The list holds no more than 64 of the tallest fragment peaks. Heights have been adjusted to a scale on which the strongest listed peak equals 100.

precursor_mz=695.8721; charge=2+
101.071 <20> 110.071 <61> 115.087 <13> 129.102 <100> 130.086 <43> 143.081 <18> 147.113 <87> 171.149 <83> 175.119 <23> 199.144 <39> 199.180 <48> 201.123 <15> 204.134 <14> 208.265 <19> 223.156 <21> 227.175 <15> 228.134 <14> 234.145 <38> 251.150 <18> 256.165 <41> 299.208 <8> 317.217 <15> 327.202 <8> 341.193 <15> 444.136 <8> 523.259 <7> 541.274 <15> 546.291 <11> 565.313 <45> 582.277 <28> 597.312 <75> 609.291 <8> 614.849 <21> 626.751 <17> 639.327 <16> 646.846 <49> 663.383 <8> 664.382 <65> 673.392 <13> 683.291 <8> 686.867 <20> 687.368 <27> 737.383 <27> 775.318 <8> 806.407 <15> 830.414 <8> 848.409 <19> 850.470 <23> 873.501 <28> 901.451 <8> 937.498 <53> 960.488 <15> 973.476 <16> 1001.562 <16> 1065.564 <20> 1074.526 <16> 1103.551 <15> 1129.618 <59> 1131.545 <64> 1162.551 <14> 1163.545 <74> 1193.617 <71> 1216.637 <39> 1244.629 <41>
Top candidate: ISVREP[Oxidation]M[Oxidation]QTGIK
Chance of being right: 70%
Precursor neutral mass: 1389.730 Da
Fragment matches: y1-H2O (129.102) | y1 (147.113) | b10 (1131.545) | y1-NH3 (130.086) | b11 (1244.629) | a11 (1216.637) | precursor-H2O²⁺ M+1 (687.368) | imm Q (101.071) | precursor-H2O²⁺ (686.867) | b9 (1074.526) | b8 (973.476) | y11²⁺ (639.327) | a10 (1103.551) | b2 (201.123) | y3 (317.217) | y7 (806.407) | y3-H2O (299.208)

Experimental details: The specimen is from Homo sapiens. Sample details: material: right atrium biopsy; clinical group: mitral valve regurgitation; fraction: 1. enzyme=trypsin. Fragmentation was carried out by HCD, with Q Exactive as the instrument.